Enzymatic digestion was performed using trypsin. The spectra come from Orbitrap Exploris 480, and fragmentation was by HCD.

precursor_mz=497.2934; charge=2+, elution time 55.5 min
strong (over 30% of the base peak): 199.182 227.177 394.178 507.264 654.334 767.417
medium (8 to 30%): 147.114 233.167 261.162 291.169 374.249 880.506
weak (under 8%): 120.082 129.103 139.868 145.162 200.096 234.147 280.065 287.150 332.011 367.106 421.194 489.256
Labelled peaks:
147.114 y1 +K
234.147 y2 +S
291.169 y3 +G
394.178 y4 +C
507.264 y5 +I
654.334 y6 +F
767.417 y7 +L
880.506 y8 +L
227.177 b2 +LL
129.103 y1-H2O
489.256 y5-H2O
199.182 a2
233.167 LF-CO internal
261.162 LF internal
374.249 LLF internal
421.194 FICG internal
120.082 Imm-F
Top hit: LLLFICGSK (99%)
Modified residues: none; Precursor mass error: -0.6 ppm; Share of listed intensity explained: 93%; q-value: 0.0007